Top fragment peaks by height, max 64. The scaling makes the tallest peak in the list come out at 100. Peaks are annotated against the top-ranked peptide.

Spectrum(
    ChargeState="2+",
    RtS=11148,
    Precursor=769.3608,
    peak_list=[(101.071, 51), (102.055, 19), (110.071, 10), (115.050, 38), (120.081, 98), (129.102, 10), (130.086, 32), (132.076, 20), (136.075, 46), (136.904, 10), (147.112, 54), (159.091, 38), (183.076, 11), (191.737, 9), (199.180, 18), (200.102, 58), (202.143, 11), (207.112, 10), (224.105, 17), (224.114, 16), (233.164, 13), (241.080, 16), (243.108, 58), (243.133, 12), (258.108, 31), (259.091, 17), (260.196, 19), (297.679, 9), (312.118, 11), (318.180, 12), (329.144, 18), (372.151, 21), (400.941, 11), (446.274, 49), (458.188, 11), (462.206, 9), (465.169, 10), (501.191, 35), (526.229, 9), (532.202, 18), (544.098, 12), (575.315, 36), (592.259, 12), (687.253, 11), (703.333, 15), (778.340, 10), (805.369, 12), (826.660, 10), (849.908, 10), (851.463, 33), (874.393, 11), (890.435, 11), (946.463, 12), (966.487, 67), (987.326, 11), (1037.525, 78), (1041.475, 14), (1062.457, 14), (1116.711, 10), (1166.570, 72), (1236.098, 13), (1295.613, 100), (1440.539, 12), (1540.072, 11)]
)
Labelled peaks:
| m/z | ion |
|---|---|
| 147.11 | y1 |
| 260.20 | y2 |
| 446.27 | y3 |
| 575.32 | y4 |
| 851.46 | y6 |
| 966.49 | y7 |
| 1037.53 | y8 |
| 1166.57 | y9 |
| 1295.61 | y10 |
| 115.05 | b1 |
| 243.11 | b2 |
| 372.15 | b3 |
| 501.19 | b4 |
| 687.25 | b6 |
| 129.10 | y1-H2O |
| 130.09 | y1-NH3 |
| 703.33 | y11-H2O 2+ |
| 241.08 | int EE-H2O |
| 243.13 | int IE |
| 258.11 | int QE |
| 259.09 | int EE |
| 458.19 | int QEEA |
| 101.07 | Imm-Q |
| 102.06 | Imm-E |
| 136.08 | Imm-Y |
| 159.09 | Imm-W |
Interpretation: [+43.0058]-AQEEADYIEWLK
Posterior probability: 0.99
Chemical formula: C69H100N16O24; Precursor error: -1.7 ppm; Intensity explained: 62%; Bonds covered: 10 of 11

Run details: Sample organism: Homo sapiens. Sample details: material: cells; strain: 143B.TK- and its rho0 derivative (mixed); method: SILAC labelling, Q Exactive; silac mix: rho0 cells versus parental 143B.TK- cells; fraction: pH 3. Digested with trypsin. These are HCD spectra.